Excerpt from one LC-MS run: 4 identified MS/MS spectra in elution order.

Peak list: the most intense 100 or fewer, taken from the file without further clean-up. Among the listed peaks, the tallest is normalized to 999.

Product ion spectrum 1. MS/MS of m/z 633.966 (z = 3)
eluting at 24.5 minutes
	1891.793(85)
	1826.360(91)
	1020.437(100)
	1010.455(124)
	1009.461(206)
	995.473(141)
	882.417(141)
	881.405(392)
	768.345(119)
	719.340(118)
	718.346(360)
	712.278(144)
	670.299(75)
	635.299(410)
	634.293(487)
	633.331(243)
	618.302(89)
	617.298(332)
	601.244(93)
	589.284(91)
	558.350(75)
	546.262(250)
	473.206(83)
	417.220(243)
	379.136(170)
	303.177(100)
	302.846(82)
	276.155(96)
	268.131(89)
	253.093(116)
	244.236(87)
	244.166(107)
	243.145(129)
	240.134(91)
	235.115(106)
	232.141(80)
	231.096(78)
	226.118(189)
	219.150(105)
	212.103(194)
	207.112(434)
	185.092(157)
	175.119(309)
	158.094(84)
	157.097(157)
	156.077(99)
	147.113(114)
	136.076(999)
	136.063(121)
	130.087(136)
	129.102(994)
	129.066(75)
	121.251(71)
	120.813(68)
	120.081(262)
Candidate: YAPSTENKQYTAEGQGR
P(correct): 0.99
Competing matches: none
Mods: none
Share of listed intensity explained: 41%
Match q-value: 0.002
Order not shown by the fragments: Y1-K8, G14-Q15
Peak identities:
175.119,y1+
232.141,y2+
417.220,y4+
546.262,y5+
617.298,y6+
718.346,y7+
881.405,y8+
1009.461,y9+
158.094,y1-NH3+
207.112,a2+
157.097,internal PS-CO
185.092,internal PS
231.096,internal TE
243.145,internal NK
136.076,immonium Y
618.302,y6+ isotope

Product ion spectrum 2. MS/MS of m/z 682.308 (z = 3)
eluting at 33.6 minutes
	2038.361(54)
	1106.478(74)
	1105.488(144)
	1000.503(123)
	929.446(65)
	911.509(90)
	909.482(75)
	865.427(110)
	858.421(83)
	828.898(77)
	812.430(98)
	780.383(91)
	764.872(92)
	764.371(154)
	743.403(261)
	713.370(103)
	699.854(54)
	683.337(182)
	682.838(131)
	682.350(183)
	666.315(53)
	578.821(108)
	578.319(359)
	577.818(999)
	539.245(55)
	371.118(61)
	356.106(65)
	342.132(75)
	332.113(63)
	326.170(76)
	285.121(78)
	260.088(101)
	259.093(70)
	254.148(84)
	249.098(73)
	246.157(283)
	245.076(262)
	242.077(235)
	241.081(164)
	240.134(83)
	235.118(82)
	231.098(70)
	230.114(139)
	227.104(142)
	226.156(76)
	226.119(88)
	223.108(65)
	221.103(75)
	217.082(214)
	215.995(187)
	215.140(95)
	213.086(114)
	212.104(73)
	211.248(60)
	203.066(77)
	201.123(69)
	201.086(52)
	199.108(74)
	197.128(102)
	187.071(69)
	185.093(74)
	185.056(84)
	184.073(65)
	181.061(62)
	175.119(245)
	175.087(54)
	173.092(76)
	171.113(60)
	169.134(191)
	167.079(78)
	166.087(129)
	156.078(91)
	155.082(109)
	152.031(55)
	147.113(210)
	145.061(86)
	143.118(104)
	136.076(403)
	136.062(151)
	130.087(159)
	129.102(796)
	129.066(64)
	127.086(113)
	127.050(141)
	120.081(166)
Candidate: GSDEEEEDPEVVAQREAR
P(correct): 0.90
Competing matches: none
Mods: none
Share of listed intensity explained: 30%
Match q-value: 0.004
Order not shown by the fragments: G1-S2, E7-D8, P9-E16
Peak identities:
175.119,y1+
246.157,y2+
577.818,y10++
699.854,y12++
764.371,y13++
828.898,y14++
145.061,b2+
260.088,b3+
713.370,y6-NH3+
812.430,y7-NH3+
911.509,y8-NH3+
127.050,b2-H2O+
242.077,b3-H2O+
371.118,b4-H2O+
326.170,internal PEV
342.132,internal EDP
578.319,y10++ isotope
578.821,y10++ 2nd isotope
764.872,y13++ isotope

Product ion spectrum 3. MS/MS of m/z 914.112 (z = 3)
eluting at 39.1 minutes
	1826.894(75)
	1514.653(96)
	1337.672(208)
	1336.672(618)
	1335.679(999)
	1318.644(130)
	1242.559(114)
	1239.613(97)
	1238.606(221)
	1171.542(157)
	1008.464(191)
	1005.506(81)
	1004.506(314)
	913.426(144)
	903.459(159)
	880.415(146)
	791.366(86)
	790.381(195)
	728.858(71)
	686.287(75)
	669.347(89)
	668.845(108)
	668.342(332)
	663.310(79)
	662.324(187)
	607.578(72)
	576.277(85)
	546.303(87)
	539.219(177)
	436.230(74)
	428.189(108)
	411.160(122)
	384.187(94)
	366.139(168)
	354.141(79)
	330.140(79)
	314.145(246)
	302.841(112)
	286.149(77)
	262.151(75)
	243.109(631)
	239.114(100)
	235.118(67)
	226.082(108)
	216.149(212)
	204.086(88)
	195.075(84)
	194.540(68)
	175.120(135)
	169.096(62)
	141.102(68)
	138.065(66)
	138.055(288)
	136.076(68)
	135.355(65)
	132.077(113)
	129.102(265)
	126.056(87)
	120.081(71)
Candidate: GGQANQFVSNQSSVPPHTIQGTNQSR selected as M+1
P(correct): 0.90
Competing matches: none
Mods: none
Share of listed intensity explained: 64%
Order not shown by the fragments: G1-Q3, Q6-V14, P16-H17, G21-Q24
Peak identities:
175.120,y1+
262.151,y2+
662.324,y6+
790.381,y7+
903.459,y8+
1004.506,y9+
1238.606,y11+
1335.679,y12+
668.342,y12++
243.109,b3+
314.145,b4+
428.189,b5+
1318.644,y12-NH3+
226.082,b3-NH3+
411.160,b5-NH3+
539.219,b6-NH3+
686.287,b7-NH3+
286.149,a4+
235.118,internal PH
239.114,internal HT
330.140,internal SNQ
546.303,internal PPHTI
120.081,immonium F
668.845,y12++ isotope
669.347,y12++ 2nd isotope
1005.506,y9+ isotope
1239.613,y11+ isotope
1336.672,y12+ isotope
1337.672,y12+ 2nd isotope

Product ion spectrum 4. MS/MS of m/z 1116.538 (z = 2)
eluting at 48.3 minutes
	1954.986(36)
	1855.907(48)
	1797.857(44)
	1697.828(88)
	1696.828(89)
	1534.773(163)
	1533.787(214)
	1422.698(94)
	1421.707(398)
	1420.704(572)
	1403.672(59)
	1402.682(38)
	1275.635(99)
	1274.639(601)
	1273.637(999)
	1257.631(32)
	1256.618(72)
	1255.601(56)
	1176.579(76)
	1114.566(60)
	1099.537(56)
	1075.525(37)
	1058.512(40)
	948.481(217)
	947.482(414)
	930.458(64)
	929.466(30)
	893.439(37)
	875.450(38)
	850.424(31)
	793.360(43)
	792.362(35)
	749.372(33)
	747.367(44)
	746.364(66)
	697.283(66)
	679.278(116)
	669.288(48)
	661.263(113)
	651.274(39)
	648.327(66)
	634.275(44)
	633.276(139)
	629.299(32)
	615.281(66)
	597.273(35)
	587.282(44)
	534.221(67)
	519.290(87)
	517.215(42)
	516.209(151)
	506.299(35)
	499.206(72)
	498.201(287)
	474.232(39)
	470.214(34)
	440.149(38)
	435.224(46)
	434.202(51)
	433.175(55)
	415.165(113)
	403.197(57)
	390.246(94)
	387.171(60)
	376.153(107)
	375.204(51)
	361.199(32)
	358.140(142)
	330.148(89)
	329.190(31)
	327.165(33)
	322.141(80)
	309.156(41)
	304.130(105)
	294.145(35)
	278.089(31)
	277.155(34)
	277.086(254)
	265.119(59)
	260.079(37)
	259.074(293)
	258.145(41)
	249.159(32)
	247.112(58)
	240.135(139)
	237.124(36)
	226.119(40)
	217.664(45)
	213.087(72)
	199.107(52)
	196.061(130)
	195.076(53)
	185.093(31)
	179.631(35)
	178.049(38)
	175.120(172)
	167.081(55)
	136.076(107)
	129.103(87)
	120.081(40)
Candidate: EM[+15.9949]VGTYIFPTQPTTEESKR selected as M+2
P(correct): 0.99
Competing matches: none
Mods: oxidation on M2
Share of listed intensity explained: 74%
Order not shown by the fragments: E1-M2, S17-K18
Peak identities:
175.120,y1+
390.246,y3+
519.290,y4+
648.327,y5+
749.372,y6+
850.424,y7+
947.482,y8+
1075.525,y9+
1176.579,y10+
1273.637,y11+
1420.704,y12+
1533.787,y13+
1696.828,y14+
277.086,b2+
376.153,b3+
433.175,b4+
534.221,b5+
697.283,b6+
929.466,y8-H2O+
930.458,y8-NH3+
1058.512,y9-NH3+
1256.618,y11-NH3+
1402.682,y12-H2O+
1403.672,y12-NH3+
213.087,b2-CH4SO+
259.074,b2-H2O+
358.140,b3-H2O+
415.165,b4-H2O+
516.209,b5-H2O+
679.278,b6-H2O+
792.362,b7-H2O+
893.439,b8-CH4SO+
669.288,a6+
199.107,internal PT
226.119,internal QP
237.124,internal TY-CO
240.135,internal VGT-H2O
247.112,internal M[+15.9949]V
249.159,internal YI-CO
258.145,internal VGT
265.119,internal TY
277.155,internal YI
304.130,internal M[+15.9949]VG
309.156,internal PTQ-H2O
322.141,internal GTY
327.165,internal PTQ
435.224,internal GTYI
474.232,internal FPTQ
120.081,immonium F
136.076,immonium Y
260.079,b2-H2O+ isotope
278.089,b2+ isotope
517.215,b5-H2O+ isotope
793.360,b7-H2O+ isotope
948.481,y8+ isotope
1257.631,y11-NH3+ isotope
1274.639,y11+ isotope
1275.635,y11+ 2nd isotope
1421.707,y12+ isotope
1697.828,y14+ isotope

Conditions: Enzyme used for proteolysis: trypsin. Tandem mass spectra were obtained on Q Exactive HF.